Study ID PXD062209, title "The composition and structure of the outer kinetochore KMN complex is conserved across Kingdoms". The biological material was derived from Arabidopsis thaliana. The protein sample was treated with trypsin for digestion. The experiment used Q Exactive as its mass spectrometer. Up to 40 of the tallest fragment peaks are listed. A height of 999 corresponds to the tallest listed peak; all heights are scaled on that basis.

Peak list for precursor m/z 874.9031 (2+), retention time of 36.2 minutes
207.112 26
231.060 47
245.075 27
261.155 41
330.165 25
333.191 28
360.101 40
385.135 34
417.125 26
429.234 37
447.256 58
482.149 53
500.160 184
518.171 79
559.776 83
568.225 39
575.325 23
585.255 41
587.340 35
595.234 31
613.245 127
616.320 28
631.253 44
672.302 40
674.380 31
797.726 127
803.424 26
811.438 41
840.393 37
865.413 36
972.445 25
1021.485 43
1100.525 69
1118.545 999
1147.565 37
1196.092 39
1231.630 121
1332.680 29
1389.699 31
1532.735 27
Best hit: DDEGTLPSMENLSVNK 0.99
Mods: none | Calculated monoisotopic mass: 1747.7934 Da | Share of listed intensity explained: 75% | Measured neutral mass: 1747.792 Da
Ions assigned:
- 231.060: b2
- 245.075: internal DE
- 261.155: y2
- 360.101: b3
- 417.125: b4
- 447.256: y4
- 500.160: b5-H2O
- 518.171: b5
- 559.776: y10++
- 613.245: b6-H2O
- 616.320: y11++
- 631.253: b6
- 672.302: internal PSMENL
- 674.380: y6
- 803.424: y7
- 1021.485: y9
- 1100.525: y10-H2O
- 1118.545: y10
- 1231.630: y11
- 1332.680: y12
- 1389.699: y13